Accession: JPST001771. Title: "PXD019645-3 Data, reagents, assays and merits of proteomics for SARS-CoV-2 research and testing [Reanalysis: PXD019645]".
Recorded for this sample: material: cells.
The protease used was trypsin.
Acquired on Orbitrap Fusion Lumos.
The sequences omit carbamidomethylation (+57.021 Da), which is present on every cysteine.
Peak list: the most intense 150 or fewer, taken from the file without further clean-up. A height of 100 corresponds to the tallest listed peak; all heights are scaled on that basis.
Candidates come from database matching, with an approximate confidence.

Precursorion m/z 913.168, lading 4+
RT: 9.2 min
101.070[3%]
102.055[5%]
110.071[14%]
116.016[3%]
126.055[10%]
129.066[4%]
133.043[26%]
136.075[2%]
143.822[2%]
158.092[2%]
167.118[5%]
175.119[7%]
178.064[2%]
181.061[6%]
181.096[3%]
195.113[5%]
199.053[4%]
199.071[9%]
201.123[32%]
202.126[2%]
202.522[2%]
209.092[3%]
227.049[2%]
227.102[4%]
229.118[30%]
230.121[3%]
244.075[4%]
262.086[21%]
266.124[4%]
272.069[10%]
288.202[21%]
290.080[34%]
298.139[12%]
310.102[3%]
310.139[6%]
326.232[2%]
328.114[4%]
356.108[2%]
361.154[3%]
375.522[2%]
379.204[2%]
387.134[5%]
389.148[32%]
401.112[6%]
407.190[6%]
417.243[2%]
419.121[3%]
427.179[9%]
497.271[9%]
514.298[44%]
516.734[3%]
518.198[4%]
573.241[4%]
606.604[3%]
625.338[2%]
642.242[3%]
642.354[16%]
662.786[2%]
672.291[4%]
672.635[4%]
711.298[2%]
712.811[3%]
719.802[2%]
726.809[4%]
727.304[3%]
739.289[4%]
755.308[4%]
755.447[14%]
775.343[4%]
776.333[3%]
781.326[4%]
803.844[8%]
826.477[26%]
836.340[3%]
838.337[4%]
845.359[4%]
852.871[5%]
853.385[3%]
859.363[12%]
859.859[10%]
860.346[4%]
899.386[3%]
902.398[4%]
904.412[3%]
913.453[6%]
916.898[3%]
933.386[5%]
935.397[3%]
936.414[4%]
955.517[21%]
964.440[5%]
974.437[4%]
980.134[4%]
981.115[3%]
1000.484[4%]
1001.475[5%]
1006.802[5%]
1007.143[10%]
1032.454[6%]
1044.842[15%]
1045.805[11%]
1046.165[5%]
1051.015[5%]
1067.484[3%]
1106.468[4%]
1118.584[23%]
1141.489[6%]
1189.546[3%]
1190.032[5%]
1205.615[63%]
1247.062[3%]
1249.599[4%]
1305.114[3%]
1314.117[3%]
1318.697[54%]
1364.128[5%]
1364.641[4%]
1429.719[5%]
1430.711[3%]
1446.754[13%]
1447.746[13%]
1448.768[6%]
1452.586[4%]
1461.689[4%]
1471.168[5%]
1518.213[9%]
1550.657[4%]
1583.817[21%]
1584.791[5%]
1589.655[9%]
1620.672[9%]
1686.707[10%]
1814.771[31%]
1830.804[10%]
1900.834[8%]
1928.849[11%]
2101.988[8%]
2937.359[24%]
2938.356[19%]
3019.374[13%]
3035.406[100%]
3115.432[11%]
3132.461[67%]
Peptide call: VECEPPPDTQCHVTCQQHQLSYEALQPELR
Certainty: 99%
Mods: only the fixed ones
Share of listed intensity explained: 61%
Cleavages seen: 20 of 29
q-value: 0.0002
Neutral mass: 3648.643 Da
Ion assignments: 101.070 -> Imm-Q, 102.055 -> Imm-E, 110.071 -> Imm-H, 133.043 -> Imm-C(cam), 136.075 -> Imm-Y, 158.092 -> y1-NH3, 167.118 -> internal PP-CO, 175.119 -> y1, 195.113 -> internal PP, 201.123 -> a2, 202.126 -> a2+i, 209.092 -> internal EP-H2O, 227.102 -> internal EP, 229.118 -> b2, 230.121 -> b2+i, 244.075 -> internal TC-H2O, 262.086 -> internal TC, 266.124 -> internal QH, 272.069 -> internal EC-H2O, 288.202 -> y2, 290.080 -> internal EC, 310.139 -> internal PPD, 361.154 -> a3, 387.134 -> internal CEP, 389.148 -> b3, 401.112 -> internal ECE-H2O, 407.190 -> internal PPPD, 417.243 -> y3, 419.121 -> internal ECE, 497.271 -> y4-NH3, 514.298 -> y4, 642.354 -> y5, 755.447 -> y6, 826.477 -> y7, 955.517 -> y8, 980.134 -> y24^3, 1000.484 -> y16^2, 1051.015 -> y17^2, 1118.584 -> y9, 1205.615 -> y10, 1318.697 -> y11, 1429.719 -> y12-NH3, 1430.711 -> y12-NH3+i, 1446.754 -> y12, 1447.746 -> y12+i, 1518.213 -> y25^2, 1583.817 -> y13, 3035.406 -> y25, 3115.432 -> y26-NH3, 3132.461 -> y26